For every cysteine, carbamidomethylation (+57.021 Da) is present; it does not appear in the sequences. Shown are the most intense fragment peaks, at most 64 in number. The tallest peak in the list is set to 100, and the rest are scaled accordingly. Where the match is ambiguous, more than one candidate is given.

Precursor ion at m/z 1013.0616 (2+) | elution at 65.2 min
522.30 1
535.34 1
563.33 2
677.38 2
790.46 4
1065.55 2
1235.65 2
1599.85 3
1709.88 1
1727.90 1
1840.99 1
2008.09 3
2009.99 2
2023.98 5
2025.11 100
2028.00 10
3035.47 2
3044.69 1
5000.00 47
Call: IALQHNLGLGGACVVAIYR, probability 90%
Modifications: only the fixed ones
Calculated monoisotopic mass: 2024.0990 Da
Precursor error: +4.8 ppm
Intensity explained: 63%
Backbone bonds with an ion: 8 of 18
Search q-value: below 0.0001
Measured neutral mass: 2024.109 Da
Ions assigned:
522.30 1 y4
535.34 1 a5
563.33 2 b5
677.38 2 b6
790.46 4 b7
1065.55 2 y10
1235.65 2 y12
1599.85 3 y15
1709.88 1 ?
1727.90 1 y16
1840.99 1 y17
2008.09 3 ?
2009.99 2 ?
2023.98 5 ?
2025.11 100 parent
2028.00 10 ?
3035.47 2 ?
3044.69 1 ?
5000.00 47 ?

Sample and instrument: Derived from Adineta vaga. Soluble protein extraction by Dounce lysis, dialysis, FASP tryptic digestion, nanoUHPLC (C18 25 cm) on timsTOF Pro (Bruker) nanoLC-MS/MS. Recorded for this sample: material: whole animal soluble protein extract. The peptides come from proteins digested with trypsin. The instrument in this experiment was timsTOF Pro.